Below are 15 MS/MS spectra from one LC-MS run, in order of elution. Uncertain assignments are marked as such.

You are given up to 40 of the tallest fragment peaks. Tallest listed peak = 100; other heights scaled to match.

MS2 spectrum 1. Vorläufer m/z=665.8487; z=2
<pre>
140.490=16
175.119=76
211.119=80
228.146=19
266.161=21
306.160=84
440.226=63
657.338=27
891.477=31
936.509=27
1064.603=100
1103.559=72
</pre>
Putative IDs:
#1 ARPDAEKKEMR (fairly confident, 90%)
PTMs: none
Error: +0.4 ppm
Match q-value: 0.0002
Fragment matches: 175.12 y1 +R, 306.16 y2 +M, 891.48 y7, 1103.56 y9 +PD, 228.15 b2 +AR, 440.23 b4 +PD, 211.12 b2-NH3, 657.34 precursor-NH3^2

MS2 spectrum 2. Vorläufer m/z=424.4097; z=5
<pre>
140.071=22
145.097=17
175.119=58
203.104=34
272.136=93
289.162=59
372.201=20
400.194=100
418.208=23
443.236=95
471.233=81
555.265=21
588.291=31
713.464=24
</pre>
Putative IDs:
#1 RDQALTEEHARQQHNER (fairly confident, 90%)
PTMs: none
Error: +0.5 ppm
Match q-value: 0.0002
Fragment matches: 175.12 y1 +R, 418.21 y3 +NE, 555.27 y4 +H, 588.29 y9^2, 272.14 b2 +RD, 400.19 b3 +Q, 471.23 b4 +A, 372.20 a3, 443.24 a4

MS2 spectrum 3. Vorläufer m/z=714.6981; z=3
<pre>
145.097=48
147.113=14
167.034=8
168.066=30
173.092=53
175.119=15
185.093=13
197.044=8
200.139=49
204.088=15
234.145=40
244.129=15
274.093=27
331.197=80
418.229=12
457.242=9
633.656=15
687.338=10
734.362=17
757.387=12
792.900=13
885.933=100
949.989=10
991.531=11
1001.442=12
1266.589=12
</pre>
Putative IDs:
#1 TAAKGEAAGERPGEAAVASSPSK (fairly confident, 90%)
PTMs: none
Error: +0.6 ppm
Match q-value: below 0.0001
Fragment matches: 147.11 y1 +K, 234.15 y2 +S, 331.20 y3 +P, 418.23 y4 +S, 792.90 y17^2, 885.93 y19^2 +GE, 949.99 y20^2 +K, 633.66 y20^3, 173.09 b2 +TA, 244.13 b3 +A, 757.39 b9, 734.36 b16^2, 145.10 a2, 185.09 internal SP, 200.14 internal AK

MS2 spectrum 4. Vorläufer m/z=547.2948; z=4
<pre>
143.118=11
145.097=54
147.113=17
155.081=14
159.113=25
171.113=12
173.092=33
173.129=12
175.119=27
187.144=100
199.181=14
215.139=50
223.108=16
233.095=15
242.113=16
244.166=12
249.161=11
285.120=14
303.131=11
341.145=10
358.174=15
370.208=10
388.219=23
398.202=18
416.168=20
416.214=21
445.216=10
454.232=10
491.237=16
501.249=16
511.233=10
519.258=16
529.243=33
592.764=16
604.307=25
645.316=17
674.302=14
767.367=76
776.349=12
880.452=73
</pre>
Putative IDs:
#1 TASVPQHGAPGPGPTDASKVLAK (tentative, 60%)
Fragment matches: 147.11 y1 +K, 173.09 b2 +TA, 155.08 b2-H2O, 242.11 b3-H2O, 416.21 b9-H2O^2, 145.10 a2

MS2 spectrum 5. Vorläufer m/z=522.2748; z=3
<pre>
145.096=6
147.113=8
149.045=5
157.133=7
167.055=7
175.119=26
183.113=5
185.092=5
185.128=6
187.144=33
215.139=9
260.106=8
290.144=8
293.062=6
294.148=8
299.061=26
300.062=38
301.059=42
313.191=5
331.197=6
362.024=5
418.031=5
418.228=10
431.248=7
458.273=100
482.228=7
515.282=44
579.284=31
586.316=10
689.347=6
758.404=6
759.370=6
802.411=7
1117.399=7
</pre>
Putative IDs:
#1 MQKEITALAPSTM[Oxidation]K (fairly confident, 90%)
PTMs: oxidation on M13
Error: +1.6 ppm
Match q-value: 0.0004
Fragment matches: 147.11 y1 +K, 294.15 y2 +M[Oxidation], 482.23 y4 +ST, 579.28 y5 +P, 290.14 y5^2, 260.11 b2 +MQ, 802.41 b7, 331.20 y3-CH4SO, 418.23 y4-CH4SO, 515.28 y5-CH4SO, 586.32 y6-CH4SO

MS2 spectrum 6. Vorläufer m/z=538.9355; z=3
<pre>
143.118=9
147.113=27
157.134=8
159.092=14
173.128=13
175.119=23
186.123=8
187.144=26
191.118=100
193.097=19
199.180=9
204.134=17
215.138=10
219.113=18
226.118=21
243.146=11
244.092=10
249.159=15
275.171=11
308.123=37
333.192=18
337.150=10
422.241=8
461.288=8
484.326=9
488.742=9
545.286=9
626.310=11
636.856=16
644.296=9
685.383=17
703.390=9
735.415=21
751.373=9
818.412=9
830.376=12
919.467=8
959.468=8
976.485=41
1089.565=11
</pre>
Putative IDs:
#1 AFSGYLGTDQNKWK (confident, 99%)
PTMs: none
Error: +0.5 ppm
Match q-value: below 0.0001
Fragment matches: 147.11 y1 +K, 333.19 y2 +W, 461.29 y3 +K, 703.39 y5 +QN, 818.41 y6 +D, 919.47 y7 +T, 976.49 y8 +G, 488.74 y8^2, 1089.57 y9 +L, 545.29 y9^2, 219.11 b2 +AF, 959.47 y8-NH3, 191.12 a2, 243.15 internal NK, 244.09 internal DQ, 308.12 internal SGY, 159.09 imm(W)

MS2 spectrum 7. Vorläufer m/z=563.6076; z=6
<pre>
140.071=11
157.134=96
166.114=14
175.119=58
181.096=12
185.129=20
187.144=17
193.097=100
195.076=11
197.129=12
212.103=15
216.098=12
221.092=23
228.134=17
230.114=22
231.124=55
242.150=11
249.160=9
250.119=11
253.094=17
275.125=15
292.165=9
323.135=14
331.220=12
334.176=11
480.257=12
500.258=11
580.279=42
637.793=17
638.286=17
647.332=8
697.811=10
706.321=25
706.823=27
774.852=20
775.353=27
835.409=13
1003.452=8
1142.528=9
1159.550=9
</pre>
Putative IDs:
#1 AIGYLNTGYQTQLNYKHHDGSYSTFGERR (fairly confident, 90%)
PTMs: none
Error: -0.0 ppm
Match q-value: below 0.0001
Fragment matches: 175.12 y1 +R, 331.22 y2 +R, 166.11 y2^2, 1159.55 y10, 580.28 y10^2, 637.79 y11^2 +D, 706.32 y12^2 +H, 774.85 y13^2 +H, 185.13 b2 +AI, 242.15 b3 +G, 500.26 y4-NH3, 647.33 y5-NH3, 835.41 y7-NH3, 1142.53 y10-NH3, 697.81 y12-NH3^2, 157.13 a2, 193.10 internal GY-CO, 212.10 internal QT-H2O, 216.10 internal NT, 221.09 internal GY, 228.13 internal LN, 230.11 internal QT, 253.09 internal HD, 275.13 internal HH, 292.17 internal YK, 334.18 internal IGY, 706.82 y12^2 isotope, 775.35 y13^2 isotope

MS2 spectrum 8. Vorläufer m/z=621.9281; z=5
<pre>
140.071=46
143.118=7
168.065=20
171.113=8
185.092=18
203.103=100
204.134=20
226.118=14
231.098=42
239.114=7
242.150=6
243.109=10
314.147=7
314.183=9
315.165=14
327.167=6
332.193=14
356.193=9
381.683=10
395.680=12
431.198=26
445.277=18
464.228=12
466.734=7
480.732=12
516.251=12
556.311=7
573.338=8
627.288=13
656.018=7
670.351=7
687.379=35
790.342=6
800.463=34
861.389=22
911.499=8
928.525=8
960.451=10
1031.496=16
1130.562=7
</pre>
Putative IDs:
#1 TEPQTHYYAVAVVKKNSNFQLNQLQGK (fairly confident, 90%)
PTMs: none
Error: -0.1 ppm
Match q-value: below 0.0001
Fragment matches: 204.13 y2 +GK, 332.19 y3 +Q, 445.28 y4 +L, 573.34 y5 +Q, 687.38 y6 +N, 800.46 y7 +L, 928.53 y8 +Q, 231.10 b2 +TE, 314.18 y3-H2O, 315.17 y3-NH3, 556.31 y5-NH3, 670.35 y6-NH3, 911.50 y8-NH3, 203.10 a2, 143.12 internal AV-CO, 171.11 internal AV, 226.12 internal PQ, 239.11 internal TH, 242.15 internal QL, 243.11 internal NQ, 327.17 internal PQT, 356.19 internal QLN, 464.23 internal PQTH, 627.29 internal PQTHY

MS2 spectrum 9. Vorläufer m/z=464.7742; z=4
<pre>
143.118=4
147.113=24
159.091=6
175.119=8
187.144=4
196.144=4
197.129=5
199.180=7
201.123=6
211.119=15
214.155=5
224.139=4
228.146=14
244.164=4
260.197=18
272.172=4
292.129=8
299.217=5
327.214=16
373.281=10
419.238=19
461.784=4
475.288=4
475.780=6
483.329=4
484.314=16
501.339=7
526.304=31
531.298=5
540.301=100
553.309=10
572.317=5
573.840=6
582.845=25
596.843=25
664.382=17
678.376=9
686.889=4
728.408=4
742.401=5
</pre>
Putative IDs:
#1 ARVPEQRIELYQILK (confident, 99%)
PTMs: none
Error: -0.1 ppm
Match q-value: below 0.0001
Fragment matches: 147.11 y1 +K, 260.20 y2 +L, 373.28 y3 +I, 187.14 y3^2, 501.34 y4 +Q, 228.15 b2 +AR, 327.21 b3 +V, 553.31 b5 +PE, 419.24 b7^2 +QR, 475.78 b8^2 +I, 540.30 b9^2 +E, 596.84 b10^2 +L, 678.38 b11^2 +Y, 742.40 b12^2 +Q, 483.33 y4-H2O, 484.31 y4-NH3, 211.12 b2-NH3, 531.30 b9-H2O^2, 299.22 a3, 197.13 internal VP, 292.13 internal YQ

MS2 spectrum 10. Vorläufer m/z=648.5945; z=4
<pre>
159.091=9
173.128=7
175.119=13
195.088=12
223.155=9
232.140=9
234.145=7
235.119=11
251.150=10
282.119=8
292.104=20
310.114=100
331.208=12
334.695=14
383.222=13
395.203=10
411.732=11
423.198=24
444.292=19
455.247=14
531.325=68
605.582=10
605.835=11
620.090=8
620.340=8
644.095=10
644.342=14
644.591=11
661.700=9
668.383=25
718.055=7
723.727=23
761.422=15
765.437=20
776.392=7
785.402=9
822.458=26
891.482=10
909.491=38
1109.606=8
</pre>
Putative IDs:
#1 DGHLWKYRGNLAASLSGPHSIVGR (confident, 99%)
PTMs: none
Error: -1.1 ppm
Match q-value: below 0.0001
Fragment matches: 175.12 y1 +R, 232.14 y2 +G, 331.21 y3 +V, 444.29 y4 +I, 531.33 y5 +S, 668.38 y6 +H, 334.70 y6^2, 765.44 y7 +P, 383.22 y7^2, 822.46 y8 +G, 411.73 y8^2, 909.49 y9 +S, 455.25 y9^2, 1109.61 y11 +SL, 661.70 y19^3, 723.73 y20^3 +W, 761.42 y21^3 +L, 605.58 y22^4 +H, 310.11 b3 +DGH, 423.20 b4 +L, 785.40 b14^2, 891.48 y9-H2O, 292.10 b3-H2O, 776.39 b14-H2O^2, 282.12 a3, 395.20 a4, 644.10 precursor-H2O^4, 644.34 precursor-NH3^4, 195.09 internal GH, 223.16 internal HL-CO, 235.12 internal PH, 251.15 internal HL, 159.09 imm(W), 605.84 y22^4 isotope, 644.59 precursor-NH3^4 isotope

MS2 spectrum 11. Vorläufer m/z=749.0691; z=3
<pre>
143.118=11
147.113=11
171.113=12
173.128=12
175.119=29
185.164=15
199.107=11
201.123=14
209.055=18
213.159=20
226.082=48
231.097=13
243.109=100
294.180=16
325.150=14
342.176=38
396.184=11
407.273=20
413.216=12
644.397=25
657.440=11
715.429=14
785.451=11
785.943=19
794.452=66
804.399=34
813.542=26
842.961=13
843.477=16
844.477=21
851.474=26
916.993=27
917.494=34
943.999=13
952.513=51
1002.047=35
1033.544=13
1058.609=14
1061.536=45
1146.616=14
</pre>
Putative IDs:
#1 NQVAMNPTNTVFDAKRLIGR (fairly confident, 90%)
PTMs: none
Error: +2.6 ppm
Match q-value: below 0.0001
Fragment matches: 175.12 y1 +R, 813.54 y7, 407.27 y7^2, 794.45 y14^2, 851.47 y15^2 +N, 916.99 y16^2 +M, 952.51 y17^2 +A, 1002.05 y18^2 +V, 243.11 b2 +NQ, 342.18 b3 +V, 413.22 b4 +A, 1058.61 y9-NH3, 785.45 y14-H2O^2, 785.94 y14-NH3^2, 842.96 y15-NH3^2, 944.00 y17-NH3^2, 226.08 b2-NH3, 325.15 b3-NH3, 396.18 b4-NH3, 143.12 internal VA-CO, 171.11 internal VA, 173.13 internal TV-CO, 199.11 internal PT, 201.12 internal TV, 917.49 y16^2 isotope
Further peaks fit a co-eluting peptide: VFSRQADLSGITEEAPLTVSK (3+), giving 147.11 y1, 644.40 y6, 804.40 b7, 844.48 y8, 1061.54 b10

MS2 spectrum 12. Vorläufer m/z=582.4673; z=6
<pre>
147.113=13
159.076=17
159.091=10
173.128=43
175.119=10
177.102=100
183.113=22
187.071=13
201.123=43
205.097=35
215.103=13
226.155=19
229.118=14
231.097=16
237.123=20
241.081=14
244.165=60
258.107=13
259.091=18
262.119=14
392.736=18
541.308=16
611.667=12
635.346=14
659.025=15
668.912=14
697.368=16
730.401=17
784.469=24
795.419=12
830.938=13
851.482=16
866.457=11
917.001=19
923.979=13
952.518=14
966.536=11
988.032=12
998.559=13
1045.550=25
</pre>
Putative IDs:
#1 GFGFVTYATVEEVDAAMNARPHKVDGRVVEPK (fairly confident, 90%)
PTMs: none
Error: +2.6 ppm
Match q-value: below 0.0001
Fragment matches: 147.11 y1 +K, 244.17 y2 +P, 784.47 y7, 392.74 y7^2, 998.56 y9 +VD, 851.48 y15^2, 917.00 y16^2 +M, 611.67 y16^3, 952.52 y17^2 +A, 635.35 y17^3, 988.03 y18^2 +A, 659.03 y18^3, 1045.55 y19^2 +D, 697.37 y19^3, 205.10 b2 +GF, 262.12 b3 +G, 226.16 y2-H2O, 177.10 a2, 159.08 internal DA-CO, 173.13 internal VT-CO, 183.11 internal VT-H2O, 187.07 internal DA, 201.12 internal VT, 215.10 internal VD, 229.12 internal VE, 231.10 internal EE-CO, 241.08 internal EE-H2O, 258.11 internal DAA, 259.09 internal EE

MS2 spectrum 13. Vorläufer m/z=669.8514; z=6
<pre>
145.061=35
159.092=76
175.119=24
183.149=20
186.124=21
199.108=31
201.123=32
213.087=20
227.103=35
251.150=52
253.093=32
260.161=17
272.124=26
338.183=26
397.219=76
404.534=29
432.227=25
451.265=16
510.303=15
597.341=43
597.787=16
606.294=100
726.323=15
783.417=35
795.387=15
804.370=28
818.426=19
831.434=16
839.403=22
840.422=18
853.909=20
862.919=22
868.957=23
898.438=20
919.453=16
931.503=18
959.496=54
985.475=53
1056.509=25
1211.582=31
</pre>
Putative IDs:
#1 GSPETRLSFQHDPETSVLILRKPGVNVASDWSIHLQ (fairly confident, 90%)
PTMs: none
Error: -2.8 ppm
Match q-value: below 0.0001
Fragment matches: 260.16 y2 +LQ, 397.22 y3 +H, 510.30 y4 +I, 597.34 y5 +S, 783.42 y6 +W, 898.44 y7 +D, 985.48 y8 +S, 1056.51 y9 +A, 145.06 b2 +GS, 338.18 internal SIH, 451.27 internal SIHL, 159.09 imm(W)

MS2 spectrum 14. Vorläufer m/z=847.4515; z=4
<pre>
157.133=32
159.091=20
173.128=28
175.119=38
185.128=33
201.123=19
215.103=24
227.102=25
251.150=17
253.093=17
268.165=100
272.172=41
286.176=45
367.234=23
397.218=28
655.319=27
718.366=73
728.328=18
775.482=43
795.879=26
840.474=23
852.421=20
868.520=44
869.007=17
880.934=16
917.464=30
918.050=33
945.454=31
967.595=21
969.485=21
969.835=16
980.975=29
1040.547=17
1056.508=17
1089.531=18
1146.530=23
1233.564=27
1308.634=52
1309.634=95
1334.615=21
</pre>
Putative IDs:
#1 LSFQHDPETSVLILRKPGVNVASDWSIHLQ (tentative, 60%)
Fragment matches: 397.22 y3 +HLQ, 1056.51 y9, 201.12 b2 +LS, 728.33 b6, 173.13 a2, 159.09 imm(W)

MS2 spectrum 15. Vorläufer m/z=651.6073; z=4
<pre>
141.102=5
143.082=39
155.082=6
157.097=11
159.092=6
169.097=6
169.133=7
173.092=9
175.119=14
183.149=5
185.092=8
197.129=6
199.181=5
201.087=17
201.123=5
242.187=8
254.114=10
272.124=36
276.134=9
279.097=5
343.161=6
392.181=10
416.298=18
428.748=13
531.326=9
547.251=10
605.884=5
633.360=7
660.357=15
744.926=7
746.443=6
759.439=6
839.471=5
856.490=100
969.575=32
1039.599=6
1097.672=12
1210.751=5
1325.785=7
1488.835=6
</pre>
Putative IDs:
#1 AAEAPSSFQLLYDLKLPVEDKIR (confident, 99%)
PTMs: none
Error: -0.2 ppm
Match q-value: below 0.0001
Fragment matches: 175.12 y1 +R, 416.30 y3 +KI, 531.33 y4 +D, 759.44 y6 +VE, 856.49 y7 +P, 428.75 y7^2, 969.58 y8 +L, 1097.67 y9 +K, 1210.75 y10 +L, 605.88 y10^2, 1325.79 y11 +D, 1488.84 y12 +Y, 744.93 y12^2, 143.08 b2 +AA, 272.12 b3 +E, 343.16 b4 +A, 839.47 y7-NH3, 254.11 b3-H2O, 141.10 internal AP-CO, 157.10 internal PS-CO, 169.10 internal AP, 169.13 internal PV-CO, 173.09 internal AE-CO, 185.09 internal PS, 197.13 internal PV, 201.09 internal AE, 242.19 internal LK, 276.13 internal FQ, 279.10 internal YD, 392.18 internal LYD, 547.25 internal PSSFQ

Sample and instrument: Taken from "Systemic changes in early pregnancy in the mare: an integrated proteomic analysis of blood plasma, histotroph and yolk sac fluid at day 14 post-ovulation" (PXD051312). The material is from Equus caballus. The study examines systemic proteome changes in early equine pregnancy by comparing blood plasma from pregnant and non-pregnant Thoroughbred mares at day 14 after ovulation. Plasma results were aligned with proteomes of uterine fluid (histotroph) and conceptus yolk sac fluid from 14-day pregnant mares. Plasma lysed in Na2CO3 with inhibitors, sonicated, urea/thiourea denatured, reduced (DTT), alkylated (iodoacetamide), Lys-C/trypsin digested, lipids precipitated with formic acid, desalted; processed in batches of 12; LC-MS/MS on Orbitrap (Exactive Plus / Exploris 480). The protease here was trypsin. Fragmentation method: HCD.